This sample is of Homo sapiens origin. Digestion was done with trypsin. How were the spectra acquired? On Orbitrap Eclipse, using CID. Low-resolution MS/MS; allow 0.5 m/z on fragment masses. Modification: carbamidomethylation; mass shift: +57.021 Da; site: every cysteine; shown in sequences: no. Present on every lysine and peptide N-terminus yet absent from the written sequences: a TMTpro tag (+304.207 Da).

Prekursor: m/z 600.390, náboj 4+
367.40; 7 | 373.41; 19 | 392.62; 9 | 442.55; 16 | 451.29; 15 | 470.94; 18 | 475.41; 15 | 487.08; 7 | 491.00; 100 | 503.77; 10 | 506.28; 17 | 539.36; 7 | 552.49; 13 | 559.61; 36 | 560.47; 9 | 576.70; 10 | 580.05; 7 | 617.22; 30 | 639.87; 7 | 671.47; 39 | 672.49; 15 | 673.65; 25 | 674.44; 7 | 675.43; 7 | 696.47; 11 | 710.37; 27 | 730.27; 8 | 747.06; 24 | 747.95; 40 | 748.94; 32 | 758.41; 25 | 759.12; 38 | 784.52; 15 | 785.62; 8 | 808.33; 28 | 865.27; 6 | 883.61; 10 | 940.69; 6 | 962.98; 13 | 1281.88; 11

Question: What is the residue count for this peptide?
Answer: 14 residues.

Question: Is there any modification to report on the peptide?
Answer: No, none.

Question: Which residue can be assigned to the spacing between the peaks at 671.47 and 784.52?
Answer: The residue matching the gap of 113.05 is leucine or isoleucine (L/I), residue mass 113.08.

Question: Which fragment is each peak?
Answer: y1 +K (451.29), y3^2 +PK (491.00), y4^2 +H (559.61), y5^2 +D (617.22), y6^2 +L (673.65), y7^2 +L (730.27), y7^3 (487.08), y8^3 +G (506.28), y9^2 +V (808.33), y9^3 (539.36), y10^3 +L (576.70), y12^2 +PV (962.98), b2 +GI (475.41), b4 +PV (671.47), b5 +L (784.52), b7 +VG (940.69), b7^2 (470.94), b10 +LLD (1281.88), b11^2 +H (710.37), y2^2 or b6^2 (442.55), y8^2 or b12^2 (758.41), y2 or b6 (883.61), b4 iso1 (672.49), b5 iso1 (785.62)

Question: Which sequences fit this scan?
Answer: GIPVLVGLLDHPKK (secure, 99%)

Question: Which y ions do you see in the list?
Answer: y1, y3, y4, y5, y6, y7, y8, y9, y10 and y12.

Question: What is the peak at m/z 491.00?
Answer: For m/z 491.00, the assignment is y3^2: the last 3 residues (PKK), charge 2+.

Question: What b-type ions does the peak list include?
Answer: b2, b4, b5, b7, b10 and b11.

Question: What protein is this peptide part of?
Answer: Catenin delta-1 (CTNND1, O60716), residues 409 to 422.